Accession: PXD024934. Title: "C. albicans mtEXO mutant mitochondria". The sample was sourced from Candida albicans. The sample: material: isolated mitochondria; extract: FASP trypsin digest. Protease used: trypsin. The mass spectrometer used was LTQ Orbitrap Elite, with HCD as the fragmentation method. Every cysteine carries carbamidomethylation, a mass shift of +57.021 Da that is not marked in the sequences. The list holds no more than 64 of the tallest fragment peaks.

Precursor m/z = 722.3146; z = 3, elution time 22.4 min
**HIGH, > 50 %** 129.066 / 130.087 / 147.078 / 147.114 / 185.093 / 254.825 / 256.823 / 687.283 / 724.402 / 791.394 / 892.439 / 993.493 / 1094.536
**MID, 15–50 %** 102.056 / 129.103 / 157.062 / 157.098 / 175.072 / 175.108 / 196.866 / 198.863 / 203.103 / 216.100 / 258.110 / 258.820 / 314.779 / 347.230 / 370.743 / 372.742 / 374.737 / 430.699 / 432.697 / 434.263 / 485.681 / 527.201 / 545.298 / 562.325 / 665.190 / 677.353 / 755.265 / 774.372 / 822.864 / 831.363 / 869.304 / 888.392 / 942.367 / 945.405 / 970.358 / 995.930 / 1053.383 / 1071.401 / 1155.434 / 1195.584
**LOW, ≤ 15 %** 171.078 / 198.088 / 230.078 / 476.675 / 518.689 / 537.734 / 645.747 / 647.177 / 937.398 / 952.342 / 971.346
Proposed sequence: SSTNNDNNTTTTTNDQSSIK and a sodium ion in place of a proton (+21.982 Da), position not fixed by the fragments
Confidence: probable
From protein: Mitochondrial import inner membrane translocase subunit TIM23 (TIM23, Q59YG5)
Position in protein: 8-27
Organism: Candida albicans
Ion assignments:
129.103 y1-H2O
130.087 y1-NH3
147.078 a2
147.114 y1
157.062 b2-H2O
175.072 b2
175.108 int. TT-CO
185.093 int. TT-H2O
198.088 int. TN-H2O
203.103 int. TT
216.100 int. TN
230.078 int. ND
258.110 b3-H2O
347.230 y3
434.263 y4
545.298 y5-NH3
562.325 y5
677.353 y6
755.265 b7
774.372 y7-NH3
791.394 y7
822.864 y15-NH3++
831.363 y15++
869.304 b8
888.392 y16++
892.439 y8
945.405 y17++
952.342 b9-H2O
970.358 b9
993.493 y9
995.930 y18++
1053.383 b10-H2O
1071.401 b10
1094.536 y10
1155.434 b11-NH3
1195.584 y11